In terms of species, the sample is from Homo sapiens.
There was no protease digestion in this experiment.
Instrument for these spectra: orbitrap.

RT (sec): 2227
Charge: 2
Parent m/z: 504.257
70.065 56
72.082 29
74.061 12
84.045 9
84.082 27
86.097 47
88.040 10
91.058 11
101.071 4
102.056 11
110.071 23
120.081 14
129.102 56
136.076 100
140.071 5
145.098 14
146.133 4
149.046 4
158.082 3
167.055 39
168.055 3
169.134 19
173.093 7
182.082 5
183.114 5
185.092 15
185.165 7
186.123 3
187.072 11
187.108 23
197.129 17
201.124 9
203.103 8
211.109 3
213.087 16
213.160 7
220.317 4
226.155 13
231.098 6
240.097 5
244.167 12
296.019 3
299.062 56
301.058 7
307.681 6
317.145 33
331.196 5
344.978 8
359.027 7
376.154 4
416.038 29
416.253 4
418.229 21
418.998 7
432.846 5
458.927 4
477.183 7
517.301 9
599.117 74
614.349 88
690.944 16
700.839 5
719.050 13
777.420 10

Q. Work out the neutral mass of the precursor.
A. M = (m/z − 1.00728) × 2 = 1006.499 Da.

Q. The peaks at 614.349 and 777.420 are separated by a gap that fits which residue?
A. The two peaks differ by 163.071; this matches tyrosine (Y), residue mass 163.063.

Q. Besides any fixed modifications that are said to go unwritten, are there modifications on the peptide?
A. No, there is none to report.

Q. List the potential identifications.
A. ETYPVSSPK - 0.99

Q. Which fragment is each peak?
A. 70.07: immonium P, 72.08: immonium V, 74.06: immonium T, 84.05: immonium E-18, 84.08: immonium K-17, 102.06: a1, 129.10: y1-18, 136.08: immonium Y, 203.10: a2, 213.09: b2-18, 226.16: y2-18, 231.10: b2, 244.17: y2, 307.68: y6^2+, 331.20: y3, 376.15: b3-18, 418.23: y4, 517.30: y5, 614.35: y6, 777.42: y7

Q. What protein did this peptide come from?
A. Polyamine-transporting ATPase 13A3 (ATP13A3, Q9H7F0), residues 92 to 100.

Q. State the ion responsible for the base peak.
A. m/z 136.076 is labelled immonium Y, which refers to the immonium ion of tyrosine.

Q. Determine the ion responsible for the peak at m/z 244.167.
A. The identity of the m/z 244.167 peak is y2: the last 2 residues (PK), charge 1+.

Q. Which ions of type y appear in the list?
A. y2, y3, y4, y5, y6 and y7.